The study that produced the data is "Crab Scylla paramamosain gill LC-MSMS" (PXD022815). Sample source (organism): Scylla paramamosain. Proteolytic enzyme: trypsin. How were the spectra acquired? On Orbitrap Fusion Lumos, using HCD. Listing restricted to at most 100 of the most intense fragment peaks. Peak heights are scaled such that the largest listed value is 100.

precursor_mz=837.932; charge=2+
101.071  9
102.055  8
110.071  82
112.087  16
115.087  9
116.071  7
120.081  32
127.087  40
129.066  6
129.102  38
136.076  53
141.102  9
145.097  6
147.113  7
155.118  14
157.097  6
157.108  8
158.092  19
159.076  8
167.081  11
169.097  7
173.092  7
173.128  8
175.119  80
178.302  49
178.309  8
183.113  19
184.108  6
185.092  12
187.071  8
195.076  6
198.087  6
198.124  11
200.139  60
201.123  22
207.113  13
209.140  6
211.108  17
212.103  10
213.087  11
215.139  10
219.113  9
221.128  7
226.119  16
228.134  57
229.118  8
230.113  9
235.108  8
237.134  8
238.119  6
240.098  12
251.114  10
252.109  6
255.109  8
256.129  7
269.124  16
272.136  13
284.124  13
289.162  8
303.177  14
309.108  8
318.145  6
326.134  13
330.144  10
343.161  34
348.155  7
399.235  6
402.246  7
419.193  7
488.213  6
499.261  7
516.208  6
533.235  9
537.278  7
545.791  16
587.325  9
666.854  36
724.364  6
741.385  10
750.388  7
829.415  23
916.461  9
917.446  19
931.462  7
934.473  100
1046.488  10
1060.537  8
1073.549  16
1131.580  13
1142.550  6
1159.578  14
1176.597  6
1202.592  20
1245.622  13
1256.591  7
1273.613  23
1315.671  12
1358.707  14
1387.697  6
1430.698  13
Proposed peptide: NLDIERPSYANLNR - 0.99
Modifications: none | Calculated monoisotopic mass: 1673.8485 Da | Explained intensity: 58% | Backbone bonds with an ion: 10 of 13 | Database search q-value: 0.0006 | Species: Scylla paramamosain | Observed mass: 1673.849 Da | Order not shown by the fragments: N1-L2, I4-E5, P7-S8
Matched peaks: y1 175.119 | y2 289.162 | y3 402.246 | y5 587.325 | y6 750.388 | y8 934.473 | y9^2 545.791 | y11^2 666.854 | y12^2 724.364 | b2 228.134 | b3 343.161 | b6 741.385 | b10 1159.578 | b11 1273.613 | y1-18 157.108 | y1-17 158.092 | y2-17 272.136 | y4-17 499.261 | y8-18 916.461 | y8-17 917.446 | y9-17 1073.549 | y9-17^2 537.278 | y10-17 1202.592 | y11-17 1315.671 | y12-17 1430.698 | b2-17 211.108 | b3-17 326.134 | b10-17 1142.550 | b11-17 1256.591 | a2 200.139 | a10 1131.580 | a11 1245.622 | precursor-17^2 829.415 | internal PS-28 157.097 | internal PS-18 167.081 | internal PS 185.092 | internal LD-28 201.123 | internal YA-28 207.113 | internal LD 229.118 | internal YA 235.108 | internal PSY-18 330.144 | internal PSY 348.155 | internal IER 399.235 | internal PSYA 419.193 | internal PSYAN 533.235 | E immonium 102.055 | R-17 immonium 112.087 | Y immonium 136.076